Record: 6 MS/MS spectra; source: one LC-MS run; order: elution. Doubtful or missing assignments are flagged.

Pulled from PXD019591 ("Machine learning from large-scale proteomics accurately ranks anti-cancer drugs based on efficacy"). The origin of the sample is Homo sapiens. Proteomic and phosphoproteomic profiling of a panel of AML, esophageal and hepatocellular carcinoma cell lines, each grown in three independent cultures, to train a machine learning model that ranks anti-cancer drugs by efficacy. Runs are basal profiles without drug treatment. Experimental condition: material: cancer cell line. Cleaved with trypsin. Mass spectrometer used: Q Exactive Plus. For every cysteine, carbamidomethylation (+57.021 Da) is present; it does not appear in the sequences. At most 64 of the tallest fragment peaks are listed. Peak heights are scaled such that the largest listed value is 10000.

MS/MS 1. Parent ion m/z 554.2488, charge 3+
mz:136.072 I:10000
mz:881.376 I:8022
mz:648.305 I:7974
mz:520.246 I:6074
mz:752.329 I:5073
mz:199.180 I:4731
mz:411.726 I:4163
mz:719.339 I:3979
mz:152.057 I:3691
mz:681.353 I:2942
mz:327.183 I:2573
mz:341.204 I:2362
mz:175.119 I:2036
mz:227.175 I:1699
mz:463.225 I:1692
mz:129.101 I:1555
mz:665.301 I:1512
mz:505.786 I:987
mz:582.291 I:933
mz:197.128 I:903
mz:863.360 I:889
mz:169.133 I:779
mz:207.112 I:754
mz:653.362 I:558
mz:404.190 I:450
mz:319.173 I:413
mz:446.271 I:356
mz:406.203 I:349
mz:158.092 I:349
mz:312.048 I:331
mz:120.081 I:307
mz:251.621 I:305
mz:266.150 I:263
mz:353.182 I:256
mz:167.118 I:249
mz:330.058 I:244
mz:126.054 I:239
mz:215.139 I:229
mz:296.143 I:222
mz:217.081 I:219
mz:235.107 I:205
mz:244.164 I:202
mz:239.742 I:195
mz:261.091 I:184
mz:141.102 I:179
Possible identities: {"PVSSAAS[Phospho]VYAGAGGSGSR": "55%", "PVSS[Phospho]AASVYAGAGGSGSR": "20%", "PVS[Phospho]SAASVYAGAGGSGSR": "20%", "PVSSAASVY[Phospho]AGAGGSGSR": "5%"}
Observed mass: 1659.725 Da
Peak annotations for the first candidate: {"y1": 175.12, "y3": 319.17, "y4": 406.20, "y5": 463.23, "y6": 520.25, "y7^2": 296.14, "y8": 648.31, "y9": 719.34, "b2": 197.13, "y1-17": 158.09, "y6-18^2": 251.62, "b3-18": 266.15, "b4-18": 353.18, "b7-98": 582.29, "b8-98": 681.35, "a2": 169.13}

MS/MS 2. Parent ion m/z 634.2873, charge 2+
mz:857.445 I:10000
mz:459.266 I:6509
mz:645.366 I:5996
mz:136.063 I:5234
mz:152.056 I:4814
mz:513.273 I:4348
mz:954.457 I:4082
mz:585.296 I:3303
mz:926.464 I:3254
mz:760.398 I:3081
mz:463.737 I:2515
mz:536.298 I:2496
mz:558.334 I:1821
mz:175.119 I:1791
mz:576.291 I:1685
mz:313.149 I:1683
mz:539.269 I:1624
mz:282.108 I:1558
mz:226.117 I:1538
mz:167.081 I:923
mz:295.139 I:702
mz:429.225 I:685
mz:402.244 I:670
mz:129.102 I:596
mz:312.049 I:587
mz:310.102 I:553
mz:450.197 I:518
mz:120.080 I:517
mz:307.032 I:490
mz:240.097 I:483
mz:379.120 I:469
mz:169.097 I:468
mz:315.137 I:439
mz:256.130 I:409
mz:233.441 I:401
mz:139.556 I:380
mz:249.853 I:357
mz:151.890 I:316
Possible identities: {"GSVS[Phospho]PDSVGGGLR": "99%"}
Observed mass: 1266.560 Da
Peak annotations: {"y1": 175.12, "y4": 402.24, "y5": 459.27, "y6": 558.33, "y7": 645.37, "y8": 760.40, "y9": 857.45, "y9^2": 429.23, "y10-98": 926.46, "y10-98^2": 463.74, "y11-98^2": 513.27, "b3-18": 226.12, "b4-98": 313.15, "precursor-98^2": 585.30}

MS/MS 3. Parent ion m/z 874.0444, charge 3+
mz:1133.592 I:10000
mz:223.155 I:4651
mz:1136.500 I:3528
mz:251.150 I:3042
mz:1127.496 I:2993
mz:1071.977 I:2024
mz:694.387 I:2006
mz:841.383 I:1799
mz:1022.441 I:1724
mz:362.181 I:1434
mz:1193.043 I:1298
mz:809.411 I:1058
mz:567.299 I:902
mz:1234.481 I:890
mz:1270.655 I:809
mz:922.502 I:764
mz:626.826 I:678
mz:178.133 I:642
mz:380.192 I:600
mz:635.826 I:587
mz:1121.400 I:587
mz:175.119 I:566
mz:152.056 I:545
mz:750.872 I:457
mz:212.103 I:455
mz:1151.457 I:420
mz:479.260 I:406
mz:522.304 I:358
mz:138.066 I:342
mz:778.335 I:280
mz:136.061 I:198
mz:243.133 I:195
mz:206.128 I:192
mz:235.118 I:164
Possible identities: {"HIEVS[Phospho]DDEDETHPNIDTASLFR": "99%"}
Observed mass: 2619.111 Da
Peak annotations: {"y1": 175.12, "y4": 522.30, "y6": 694.39, "y7": 809.41, "y8": 922.50, "y10": 1133.59, "y10^2": 567.30, "y11": 1270.66, "y11^2": 635.83, "y13^2": 750.87, "b2": 251.15, "b3": 380.19, "b4": 479.26, "y11-18^2": 626.83, "y18-98^2": 1022.44, "y19-98^2": 1071.98, "y20-98^2": 1136.50, "y21-98^2": 1193.04, "b3-18": 362.18, "b7-98": 778.34, "b10-98": 1151.46, "a2": 223.16, "precursor-98^3": 841.38, "internal PN": 212.10, "internal HP": 235.12, "internal IE": 243.13}

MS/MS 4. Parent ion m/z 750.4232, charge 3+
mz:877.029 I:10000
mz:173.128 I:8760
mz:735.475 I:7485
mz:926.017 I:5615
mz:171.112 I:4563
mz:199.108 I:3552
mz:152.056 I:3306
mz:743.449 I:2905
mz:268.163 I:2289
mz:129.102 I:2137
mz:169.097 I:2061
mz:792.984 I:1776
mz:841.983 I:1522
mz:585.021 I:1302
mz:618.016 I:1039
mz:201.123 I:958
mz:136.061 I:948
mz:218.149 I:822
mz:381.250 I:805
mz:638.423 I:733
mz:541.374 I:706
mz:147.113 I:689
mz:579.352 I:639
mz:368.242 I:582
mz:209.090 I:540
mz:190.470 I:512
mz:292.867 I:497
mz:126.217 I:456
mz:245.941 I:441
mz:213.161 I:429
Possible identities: {"SLPTPAVLLS[Phospho]PTKEPPPLLAK": "70%", "SLPTPAVLLSPT[Phospho]KEPPPLLAK": "15%"}
Observed mass: 2248.248 Da
Peak annotations for the first candidate: {"y1": 147.11, "y2": 218.15, "y5": 541.37, "y6": 638.42, "y7": 735.48, "y7^2": 368.24, "y15^2": 841.98, "y17^2": 926.02, "b2": 201.12, "y1-18": 129.10, "y14-98^2": 743.45, "y15-98^2": 792.98, "y17-98^2": 877.03, "a2": 173.13, "internal PA": 169.10, "internal AV": 171.11, "internal PT": 199.11, "internal VL": 213.16, "internal PAV": 268.16, "internal PAVL": 381.25, "internal PTPAVL": 579.35}

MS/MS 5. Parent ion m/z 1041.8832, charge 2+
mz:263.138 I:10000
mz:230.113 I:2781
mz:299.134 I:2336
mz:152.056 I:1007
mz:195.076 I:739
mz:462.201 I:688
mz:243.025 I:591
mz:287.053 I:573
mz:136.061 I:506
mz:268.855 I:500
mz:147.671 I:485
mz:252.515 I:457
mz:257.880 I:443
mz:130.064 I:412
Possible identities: {"TQS[Phospho]YPTDWSDDESNNPF": "60%", "TQSYPTDWSDDES[Phospho]NNPF": "10%", "TQSYPTDWS[Phospho]DDESNNPF": "10%"}
Observed mass: 2081.752 Da
Peak annotations for the first candidate: {"y2": 263.14, "b2": 230.11, "b3-98": 299.13, "b4-98": 462.20}

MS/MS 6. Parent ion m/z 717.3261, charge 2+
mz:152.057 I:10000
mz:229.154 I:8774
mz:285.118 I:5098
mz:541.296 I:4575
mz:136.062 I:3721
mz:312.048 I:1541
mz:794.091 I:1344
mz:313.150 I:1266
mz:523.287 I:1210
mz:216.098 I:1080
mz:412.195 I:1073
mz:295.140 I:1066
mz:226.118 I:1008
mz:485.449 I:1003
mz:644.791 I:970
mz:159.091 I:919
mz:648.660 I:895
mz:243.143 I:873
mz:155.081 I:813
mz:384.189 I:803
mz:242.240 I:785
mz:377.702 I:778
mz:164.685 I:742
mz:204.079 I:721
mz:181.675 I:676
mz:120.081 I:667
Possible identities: {"SQS[Phospho]VPGAWPGASPL": "85%"}
Observed mass: 1432.638 Da
Peak annotations: {"y2": 229.15, "y6": 541.30, "b2": 216.10, "y6-18": 523.29, "b3-98": 285.12, "b4-98": 384.19, "internal PG": 155.08, "internal PGA": 226.12, "internal PGAS": 313.15, "internal PGAW": 412.20, "Imm-W": 159.09}